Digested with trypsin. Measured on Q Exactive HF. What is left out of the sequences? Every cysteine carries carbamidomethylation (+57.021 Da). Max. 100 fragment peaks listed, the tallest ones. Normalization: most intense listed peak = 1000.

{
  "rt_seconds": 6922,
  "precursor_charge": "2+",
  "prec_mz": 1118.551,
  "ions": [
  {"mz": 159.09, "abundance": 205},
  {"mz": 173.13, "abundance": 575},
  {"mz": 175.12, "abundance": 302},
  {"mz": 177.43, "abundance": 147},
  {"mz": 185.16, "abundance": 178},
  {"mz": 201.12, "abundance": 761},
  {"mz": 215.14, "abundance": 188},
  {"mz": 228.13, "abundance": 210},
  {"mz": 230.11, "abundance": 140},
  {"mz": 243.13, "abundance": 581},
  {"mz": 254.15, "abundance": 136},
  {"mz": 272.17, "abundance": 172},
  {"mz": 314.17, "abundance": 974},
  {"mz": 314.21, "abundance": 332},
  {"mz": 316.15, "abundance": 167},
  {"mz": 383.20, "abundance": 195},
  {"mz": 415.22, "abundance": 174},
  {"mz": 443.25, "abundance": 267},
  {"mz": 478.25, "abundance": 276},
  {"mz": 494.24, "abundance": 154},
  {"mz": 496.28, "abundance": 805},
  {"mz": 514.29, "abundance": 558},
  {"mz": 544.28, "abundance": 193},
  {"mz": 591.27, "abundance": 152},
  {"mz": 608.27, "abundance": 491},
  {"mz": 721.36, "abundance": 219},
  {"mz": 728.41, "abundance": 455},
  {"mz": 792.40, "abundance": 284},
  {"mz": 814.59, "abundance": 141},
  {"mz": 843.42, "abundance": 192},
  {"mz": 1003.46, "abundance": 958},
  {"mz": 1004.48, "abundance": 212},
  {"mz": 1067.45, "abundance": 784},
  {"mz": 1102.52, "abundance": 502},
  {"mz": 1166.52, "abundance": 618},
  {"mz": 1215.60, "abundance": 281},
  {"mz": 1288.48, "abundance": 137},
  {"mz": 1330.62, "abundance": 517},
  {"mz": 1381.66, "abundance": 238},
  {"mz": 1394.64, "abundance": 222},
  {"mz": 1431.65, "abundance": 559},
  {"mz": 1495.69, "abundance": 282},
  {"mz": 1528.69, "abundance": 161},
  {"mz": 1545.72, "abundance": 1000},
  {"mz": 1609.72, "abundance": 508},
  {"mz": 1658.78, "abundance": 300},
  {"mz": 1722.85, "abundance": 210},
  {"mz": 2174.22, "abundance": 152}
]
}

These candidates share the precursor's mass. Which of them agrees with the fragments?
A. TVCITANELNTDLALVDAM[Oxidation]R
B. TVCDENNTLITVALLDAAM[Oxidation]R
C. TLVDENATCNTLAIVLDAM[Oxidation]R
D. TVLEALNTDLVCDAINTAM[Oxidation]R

D fits best. Ion matches (b and y): 2 for A, 3 for B, 3 for C and 14 for D.

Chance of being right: 0.99
Annotation: 175.12 y1 | 494.24 y4 | 608.27 y5 | 721.36 y6 | 792.40 y7 | 1067.45 y9 | 1166.52 y10 | 1394.64 y12 | 1495.69 y13 | 1609.72 y14 | 201.12 b2 | 314.21 b3 | 443.25 b4 | 514.29 b5 | 544.28 y5-CH4SO | 728.41 y7-CH4SO | 1003.46 y9-CH4SO | 1102.52 y10-CH4SO | 1215.60 y11-CH4SO | 1330.62 y12-CH4SO | 1545.72 y14-CH4SO | 496.28 b5-H2O | 173.13 a2 | 215.14 internal LE-CO | 228.13 internal LN | 243.13 internal LE | 314.17 internal LEA